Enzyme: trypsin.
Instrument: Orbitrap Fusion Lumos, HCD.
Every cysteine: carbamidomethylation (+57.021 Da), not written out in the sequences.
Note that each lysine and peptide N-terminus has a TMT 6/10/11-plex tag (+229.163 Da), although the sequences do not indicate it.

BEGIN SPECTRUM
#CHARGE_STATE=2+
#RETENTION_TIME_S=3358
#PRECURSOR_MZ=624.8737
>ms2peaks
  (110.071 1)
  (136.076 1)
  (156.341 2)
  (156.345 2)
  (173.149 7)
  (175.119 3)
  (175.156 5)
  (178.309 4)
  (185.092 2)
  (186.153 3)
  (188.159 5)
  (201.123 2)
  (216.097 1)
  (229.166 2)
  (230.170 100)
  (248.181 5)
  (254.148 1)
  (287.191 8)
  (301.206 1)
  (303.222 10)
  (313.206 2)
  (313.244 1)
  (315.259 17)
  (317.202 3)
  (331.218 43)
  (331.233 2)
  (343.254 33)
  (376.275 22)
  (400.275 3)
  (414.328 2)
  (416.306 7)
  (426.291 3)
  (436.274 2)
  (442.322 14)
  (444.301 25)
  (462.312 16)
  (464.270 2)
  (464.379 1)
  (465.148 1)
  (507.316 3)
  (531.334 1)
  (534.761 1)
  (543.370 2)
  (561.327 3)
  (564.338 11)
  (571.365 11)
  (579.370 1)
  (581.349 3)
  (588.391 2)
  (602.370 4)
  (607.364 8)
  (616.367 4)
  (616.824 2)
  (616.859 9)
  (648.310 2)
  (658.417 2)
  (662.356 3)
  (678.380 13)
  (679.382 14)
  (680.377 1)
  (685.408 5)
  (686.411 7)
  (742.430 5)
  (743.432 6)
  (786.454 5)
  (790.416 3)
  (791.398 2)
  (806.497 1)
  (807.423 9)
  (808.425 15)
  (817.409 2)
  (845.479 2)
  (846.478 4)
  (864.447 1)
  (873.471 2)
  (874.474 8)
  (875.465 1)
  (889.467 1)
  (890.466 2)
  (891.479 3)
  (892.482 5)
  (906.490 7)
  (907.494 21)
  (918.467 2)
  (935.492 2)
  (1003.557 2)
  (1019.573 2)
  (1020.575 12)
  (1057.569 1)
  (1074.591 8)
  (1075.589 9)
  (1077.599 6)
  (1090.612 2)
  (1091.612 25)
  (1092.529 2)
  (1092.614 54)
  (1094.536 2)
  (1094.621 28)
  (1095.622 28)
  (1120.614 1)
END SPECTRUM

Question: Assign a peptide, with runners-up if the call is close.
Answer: LVENGMK
Confidence: 0.99
Also possible: n/a

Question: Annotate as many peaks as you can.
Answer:
230.17	tag ion
315.26	a1
343.25	b1
376.28	y1
414.33	a2
442.32	b2
507.32	y2
543.37	a3
564.34	y3
571.37	b3
678.38	y4
685.41	b4
742.43	b5
807.42	y5
845.48	a6
873.47	b6
889.47	y6-NH3
906.49	y6

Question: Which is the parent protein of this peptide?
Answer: Long-chain specific acyl-CoA dehydrogenase, mitochondrial (Acadl, P51174), residues 234 to 240.

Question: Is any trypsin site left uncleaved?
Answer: Missed sites: 0.

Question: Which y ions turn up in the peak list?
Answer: y1, y2, y3, y4, y5 and y6.